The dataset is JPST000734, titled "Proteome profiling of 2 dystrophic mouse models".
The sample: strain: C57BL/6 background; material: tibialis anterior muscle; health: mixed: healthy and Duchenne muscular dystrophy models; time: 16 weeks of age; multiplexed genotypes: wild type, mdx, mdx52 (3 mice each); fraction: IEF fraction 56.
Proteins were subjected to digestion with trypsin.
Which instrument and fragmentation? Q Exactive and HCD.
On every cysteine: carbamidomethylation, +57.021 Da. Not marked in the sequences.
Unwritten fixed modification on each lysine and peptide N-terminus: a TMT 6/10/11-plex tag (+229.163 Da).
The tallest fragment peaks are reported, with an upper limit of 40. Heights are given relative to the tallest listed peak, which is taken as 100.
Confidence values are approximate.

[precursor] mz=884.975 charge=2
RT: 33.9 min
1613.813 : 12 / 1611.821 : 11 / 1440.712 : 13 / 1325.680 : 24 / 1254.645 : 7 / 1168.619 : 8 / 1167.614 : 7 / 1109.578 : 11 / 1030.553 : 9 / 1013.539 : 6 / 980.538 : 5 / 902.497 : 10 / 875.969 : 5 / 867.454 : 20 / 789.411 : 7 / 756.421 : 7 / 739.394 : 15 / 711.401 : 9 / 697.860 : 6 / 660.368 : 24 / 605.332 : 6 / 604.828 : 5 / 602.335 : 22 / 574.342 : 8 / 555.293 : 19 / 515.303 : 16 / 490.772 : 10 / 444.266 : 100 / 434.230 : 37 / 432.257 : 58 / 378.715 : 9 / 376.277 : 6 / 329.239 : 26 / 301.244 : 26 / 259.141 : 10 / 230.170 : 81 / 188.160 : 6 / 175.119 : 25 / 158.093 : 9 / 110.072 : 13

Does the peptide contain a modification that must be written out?
The answer is no.

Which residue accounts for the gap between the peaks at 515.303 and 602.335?
The spacing of 87.032 matches serine (S), whose residue mass is 87.032.

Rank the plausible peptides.
VDASHQIEVEGVTR
Posterior probability: 0.99
Lower-ranked matches: none close

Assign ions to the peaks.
{"110.072": "H immonium", "158.093": "y1-NH3", "175.119": "y1", "230.170": "cleaved tag", "259.141": "y2-NH3", "301.244": "a1", "329.239": "b1", "432.257": "y4", "444.266": "b2", "490.772": "b7++", "515.303": "b3", "555.293": "b8++", "574.342": "a4", "602.335": "b4", "604.828": "b9++", "605.332": "b9++ 13C", "660.368": "y6", "697.860": "b11++", "711.401": "a5", "739.394": "b5", "789.411": "y7", "867.454": "b6", "875.969": "p-H2O++", "902.497": "y8", "980.538": "b7", "1030.553": "y9", "1109.578": "b8", "1167.614": "y10", "1168.619": "y10 13C", "1254.645": "y11", "1325.680": "y12", "1440.712": "y13"}

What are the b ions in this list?
b1, b2, b3, b4, b5, b6, b7, b8, b9 and b11.